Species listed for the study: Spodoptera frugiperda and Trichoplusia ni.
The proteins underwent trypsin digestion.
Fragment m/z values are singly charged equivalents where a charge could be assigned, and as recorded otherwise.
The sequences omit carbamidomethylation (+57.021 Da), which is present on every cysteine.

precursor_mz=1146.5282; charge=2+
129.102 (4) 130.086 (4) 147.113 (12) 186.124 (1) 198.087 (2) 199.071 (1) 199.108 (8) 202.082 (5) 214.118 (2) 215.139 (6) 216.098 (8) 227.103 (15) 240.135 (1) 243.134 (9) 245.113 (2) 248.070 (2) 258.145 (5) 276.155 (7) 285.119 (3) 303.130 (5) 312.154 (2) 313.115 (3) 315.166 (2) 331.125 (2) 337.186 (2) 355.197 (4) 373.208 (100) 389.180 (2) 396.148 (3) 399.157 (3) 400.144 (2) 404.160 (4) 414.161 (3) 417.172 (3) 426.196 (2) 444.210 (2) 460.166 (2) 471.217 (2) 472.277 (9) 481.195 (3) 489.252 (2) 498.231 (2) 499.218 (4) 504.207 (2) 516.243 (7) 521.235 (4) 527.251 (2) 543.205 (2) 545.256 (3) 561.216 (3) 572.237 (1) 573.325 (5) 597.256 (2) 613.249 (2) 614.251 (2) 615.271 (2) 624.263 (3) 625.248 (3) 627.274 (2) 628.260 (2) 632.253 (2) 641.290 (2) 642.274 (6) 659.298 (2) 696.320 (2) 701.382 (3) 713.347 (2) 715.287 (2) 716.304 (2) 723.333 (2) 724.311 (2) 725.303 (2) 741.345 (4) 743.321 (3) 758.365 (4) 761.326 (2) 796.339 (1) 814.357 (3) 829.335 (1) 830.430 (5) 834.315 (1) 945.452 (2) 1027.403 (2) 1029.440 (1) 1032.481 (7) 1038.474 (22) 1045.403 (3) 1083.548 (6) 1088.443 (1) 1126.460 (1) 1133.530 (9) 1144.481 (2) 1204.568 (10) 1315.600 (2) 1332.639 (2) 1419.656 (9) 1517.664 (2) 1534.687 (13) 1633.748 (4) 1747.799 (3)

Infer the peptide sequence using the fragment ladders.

The neutral mass is 2291.042 Da for the 2+ precursor at m/z 1146.5282.

Beginning at water plus a proton (19.018), read the y ions from the C-terminus:
y1 147.113: +128.095 = K
y2 276.155: +129.042 = E
y3 373.208: +97.053 = P
y4 472.277: +99.069 = V
y5 573.325: +101.048 = T
y6 701.382: +128.057 = Q
y7 830.430: +129.048 = E
y8 945.452: +115.022 = D
y9 1032.481: +87.029 = S
y10 1133.530: +101.049 = T
y11 1204.568: +71.038 = A
y12 1332.639: +128.071 = Q
y13 1419.656: +87.017 = S
y14 1534.687: +115.031 = D
y15 1633.748: +99.061 = V
y16 1747.799: +114.051 = N
From the last y ion to the whole peptide (MH+): 544.25 = an unassigned stretch

b ions, from the N-terminus, starting at a proton (1.007):
b2 243.134: +242.127 = maybe E + L/I, or K + N; order not shown
b4 444.210: +201.076 = maybe N + S; order not shown
b5 545.256: +101.046 = T
b6 659.298: +114.042 = N
b7 758.365: +99.067 = V

Sequence with mass gaps: (242.127 Da)(201.076 Da)TNVDSQATSDEQTVPEK.

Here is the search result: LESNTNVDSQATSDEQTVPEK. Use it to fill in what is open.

242.127 = LE (calculated 242.127)
201.076 = SN (calculated 201.075)
The peptide's calculated mass is 2291.040 Da.

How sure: high
Matched peaks: 129.102 -> y(1)-H2O+; 130.086 -> y(1)-NH3+; 147.113 -> y(1)+; 186.124 -> NV-CO internal; 198.087 -> NT-H2O internal; 199.108 -> PE-CO internal; 202.082 -> SN internal; 214.118 -> NV internal; 215.139 -> a(2)+; 216.098 -> NT internal; 227.103 -> PE internal; 243.134 -> b(2)+; 258.145 -> y(2)-H2O+; 276.155 -> y(2)+; 285.119 -> SNT-H2O internal; 303.130 -> SNT internal; 312.154 -> b(3)-H2O+; 313.115 -> ESN-H2O internal; 315.166 -> TNV internal; 331.125 -> ESN internal; 355.197 -> y(3)-H2O+; 373.208 -> y(3)+; 417.172 -> SNTN internal; 426.196 -> b(4)-H2O+; 444.210 -> b(4)+; 460.166 -> SDEQ internal; 472.277 -> y(4)+; 527.251 -> b(5)-H2O+; 545.256 -> b(5)+; 573.325 -> y(5)+; 641.290 -> b(6)-H2O+; 642.274 -> b(6)-NH3+; 659.298 -> b(6)+; 701.382 -> y(6)+; 741.345 -> b(7)-NH3+; 758.365 -> b(7)+; 830.430 -> y(7)+; 945.452 -> y(8)+; 1032.481 -> y(9)+; 1133.530 -> y(10)+; 1204.568 -> y(11)+; 1315.600 -> y(12)-NH3+; 1332.639 -> y(12)+; 1419.656 -> y(13)+; 1517.664 -> y(14)-NH3+; 1534.687 -> y(14)+; 1633.748 -> y(15)+; 1747.799 -> y(16)+